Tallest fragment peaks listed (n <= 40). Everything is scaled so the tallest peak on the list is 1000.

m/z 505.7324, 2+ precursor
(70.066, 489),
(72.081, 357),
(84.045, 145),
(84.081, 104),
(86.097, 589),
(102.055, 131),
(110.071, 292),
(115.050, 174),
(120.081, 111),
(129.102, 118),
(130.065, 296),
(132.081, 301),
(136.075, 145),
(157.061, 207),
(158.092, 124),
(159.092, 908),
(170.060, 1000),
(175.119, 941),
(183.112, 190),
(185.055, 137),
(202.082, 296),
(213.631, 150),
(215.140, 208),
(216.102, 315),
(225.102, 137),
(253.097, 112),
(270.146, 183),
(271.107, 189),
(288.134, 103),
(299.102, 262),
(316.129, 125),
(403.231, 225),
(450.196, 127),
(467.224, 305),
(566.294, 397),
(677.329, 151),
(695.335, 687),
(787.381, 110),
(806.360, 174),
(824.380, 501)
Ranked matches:
#1 WEEVYER | 99%
Mods: none; Formula: C46H63N11O15; Mass error: -0.3 ppm; Intensity explained: 46%; Backbone bonds with an ion: 5 of 6; From protein: Uncharacterized protein (DPMN_001002, A0A9D4MJ36); Position in protein: 256-262; Taxon: Dreissena polymorpha; Neutral mass: 1009.450 Da; Stretches of unproven order: Y5-E6
Interpreted peaks:
- 175.119: y1
- 159.092: immonium W
- 695.335: y5
- 824.380: y6
- 566.294: y4
- 72.081: immonium V
- 467.224: y3
- 806.360: y6-H2O
- 677.329: y5-H2O
- 136.075: immonium Y
- 84.045: immonium E-H2O
- 102.055: immonium E
- 450.196: y3-NH3
- 316.129: b2
- 158.092: y1-NH3
- 288.134: a2

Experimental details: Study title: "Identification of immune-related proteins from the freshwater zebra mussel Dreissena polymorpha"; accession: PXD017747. Sampled organism(s): Dreissena polymorpha. Digestion: trypsin. Instrument of acquisition: Q Exactive HF.